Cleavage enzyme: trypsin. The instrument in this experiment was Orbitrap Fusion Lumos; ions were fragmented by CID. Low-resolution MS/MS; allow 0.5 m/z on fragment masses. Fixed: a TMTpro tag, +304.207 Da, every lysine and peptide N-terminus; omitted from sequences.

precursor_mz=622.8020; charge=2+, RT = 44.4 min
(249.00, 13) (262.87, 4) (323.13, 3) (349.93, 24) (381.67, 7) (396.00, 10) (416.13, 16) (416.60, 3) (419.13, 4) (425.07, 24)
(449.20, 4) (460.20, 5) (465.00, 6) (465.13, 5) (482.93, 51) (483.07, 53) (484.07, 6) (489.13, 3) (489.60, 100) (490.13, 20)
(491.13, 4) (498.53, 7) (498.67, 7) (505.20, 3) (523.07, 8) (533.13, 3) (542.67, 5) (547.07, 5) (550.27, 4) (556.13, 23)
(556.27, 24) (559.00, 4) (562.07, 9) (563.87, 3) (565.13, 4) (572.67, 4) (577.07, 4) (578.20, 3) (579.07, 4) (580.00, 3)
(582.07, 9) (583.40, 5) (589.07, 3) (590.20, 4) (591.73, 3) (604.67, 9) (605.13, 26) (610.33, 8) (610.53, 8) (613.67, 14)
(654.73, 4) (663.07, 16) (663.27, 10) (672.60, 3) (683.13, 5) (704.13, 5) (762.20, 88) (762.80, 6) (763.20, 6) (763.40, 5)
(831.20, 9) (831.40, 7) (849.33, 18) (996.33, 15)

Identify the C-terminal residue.
That is aspartate (D).

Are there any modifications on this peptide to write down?
Nope.

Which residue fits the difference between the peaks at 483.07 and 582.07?
The step is 99.00; valine (V) has residue mass 99.07 and matches it.

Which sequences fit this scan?
GEATVSFDD
Posterior probability: 99%

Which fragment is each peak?
249.00 = y2 | 396.00 = y3 | 465.00 = y4-H2O | 483.07 = y4 | 484.07 = y4 isotope | 562.07 = b3 | 582.07 = y5 | 613.67 = p-H2O 2+ | 663.07 = b4 | 683.13 = y6 | 762.20 = b5 | 831.20 = b6-H2O | 849.33 = b6 | 996.33 = b7